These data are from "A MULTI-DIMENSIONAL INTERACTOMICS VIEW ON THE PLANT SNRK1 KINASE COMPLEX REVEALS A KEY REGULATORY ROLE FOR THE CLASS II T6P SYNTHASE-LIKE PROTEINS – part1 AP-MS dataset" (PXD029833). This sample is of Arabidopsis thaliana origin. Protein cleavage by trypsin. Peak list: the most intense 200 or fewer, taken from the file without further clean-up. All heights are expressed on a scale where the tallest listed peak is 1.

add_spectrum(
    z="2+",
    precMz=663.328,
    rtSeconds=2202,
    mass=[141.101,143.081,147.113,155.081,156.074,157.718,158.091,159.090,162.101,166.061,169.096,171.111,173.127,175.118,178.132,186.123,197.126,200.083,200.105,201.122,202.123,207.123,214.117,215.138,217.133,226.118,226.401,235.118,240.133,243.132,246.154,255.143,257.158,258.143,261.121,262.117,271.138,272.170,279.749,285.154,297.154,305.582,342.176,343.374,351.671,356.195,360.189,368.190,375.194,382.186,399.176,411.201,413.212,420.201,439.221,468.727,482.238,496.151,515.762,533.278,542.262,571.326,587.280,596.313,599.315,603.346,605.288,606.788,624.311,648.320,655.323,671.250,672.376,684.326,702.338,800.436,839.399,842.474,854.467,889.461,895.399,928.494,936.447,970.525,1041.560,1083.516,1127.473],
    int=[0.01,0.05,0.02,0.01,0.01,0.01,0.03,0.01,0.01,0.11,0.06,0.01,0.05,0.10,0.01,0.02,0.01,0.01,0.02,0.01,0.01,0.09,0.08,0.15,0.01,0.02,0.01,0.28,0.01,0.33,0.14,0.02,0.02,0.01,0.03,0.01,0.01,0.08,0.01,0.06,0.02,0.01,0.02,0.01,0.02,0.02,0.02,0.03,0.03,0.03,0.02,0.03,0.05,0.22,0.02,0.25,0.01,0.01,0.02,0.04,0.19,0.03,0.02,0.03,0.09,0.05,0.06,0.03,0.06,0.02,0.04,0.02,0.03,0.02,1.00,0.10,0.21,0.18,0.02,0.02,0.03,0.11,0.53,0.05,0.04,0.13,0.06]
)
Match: IEFPHPTEEAR
How sure: 99%
Modifications: none
Molecular formula: C59H88N16O19
Bond coverage: 9 of 10
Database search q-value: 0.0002
Order taken from the database: T7-E8
Matched peaks:
- y1, 175.118
- y2, 246.154
- y3, 375.194
- y5, 605.288
- y6, 702.338
- y6^2+, 351.671
- y7, 839.399
- y7^2+, 420.201
- y8, 936.447
- y8^2+, 468.727
- y9, 1083.516
- y9^2+, 542.262
- y10^2+, 606.788
- b2, 243.132
- b5, 624.311
- y1-NH3, 158.091
- y5-H2O, 587.280
- y6-H2O, 684.326
- y7-H2O^2+, 411.201
- a2, 215.138
- a5, 596.313
- internal-PH-CO, 207.123
- internal-PH, 235.118
- internal-FPH, 382.186